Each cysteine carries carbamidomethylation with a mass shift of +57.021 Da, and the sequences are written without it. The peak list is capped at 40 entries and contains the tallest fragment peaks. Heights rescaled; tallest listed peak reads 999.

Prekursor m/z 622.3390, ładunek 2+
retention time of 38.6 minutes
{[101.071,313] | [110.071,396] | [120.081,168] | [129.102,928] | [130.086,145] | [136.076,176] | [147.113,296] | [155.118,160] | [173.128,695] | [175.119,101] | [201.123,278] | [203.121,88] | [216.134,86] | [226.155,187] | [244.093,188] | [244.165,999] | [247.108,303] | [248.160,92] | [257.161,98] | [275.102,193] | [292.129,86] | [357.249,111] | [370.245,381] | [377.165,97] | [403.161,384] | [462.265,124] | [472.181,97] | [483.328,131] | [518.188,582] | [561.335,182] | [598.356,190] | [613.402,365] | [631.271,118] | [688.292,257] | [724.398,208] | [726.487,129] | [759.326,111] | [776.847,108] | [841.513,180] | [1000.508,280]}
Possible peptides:
#1 (-17.03)-QYQDLGAKIPK (0.99)
Formula: C57H90N14O17
Error: +2.1 ppm
Explained intensity: 68%
Species: Homo sapiens
Neutral mass: 1242.663 Da
Order taken from the database: Q1-Y2
Fragment ions:
{[101.071,313] = immonium Q | [110.071,396] = unknown | [120.081,168] = unknown | [129.102,928] = y1-18 | [130.086,145] = y1-17 | [136.076,176] = immonium Y | [147.113,296] = y1 | [155.118,160] = unknown | [173.128,695] = unknown | [175.119,101] = unknown | [201.123,278] = unknown | [203.121,88] = unknown | [216.134,86] = unknown | [226.155,187] = y2-18 | [244.093,188] = QD internal | [244.165,999] = y2 | [247.108,303] = a2 | [248.160,92] = unknown | [257.161,98] = GAK internal | [275.102,193] = b2 | [292.129,86] = YQ internal | [357.249,111] = y3 | [370.245,381] = LGAK internal | [377.165,97] = unknown | [403.161,384] = b3 | [462.265,124] = unknown | [472.181,97] = unknown | [483.328,131] = unknown | [518.188,582] = b4 | [561.335,182] = unknown | [598.356,190] = unknown | [613.402,365] = y6 | [631.271,118] = b5 | [688.292,257] = b6 | [724.398,208] = unknown | [726.487,129] = y7 | [759.326,111] = b7 | [776.847,108] = unknown | [841.513,180] = y8 | [1000.508,280] = b9}

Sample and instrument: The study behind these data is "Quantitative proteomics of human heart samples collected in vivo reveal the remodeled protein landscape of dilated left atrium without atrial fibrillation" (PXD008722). Organism(s): Homo sapiens. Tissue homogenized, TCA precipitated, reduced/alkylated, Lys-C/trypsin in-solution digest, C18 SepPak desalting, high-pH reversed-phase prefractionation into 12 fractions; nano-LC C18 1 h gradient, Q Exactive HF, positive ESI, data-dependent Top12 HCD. Sample conditions: material: right atrium biopsy; clinical group: mitral valve regurgitation; fraction: 10. Enzyme used for proteolysis: trypsin. Ions fragmented via HCD.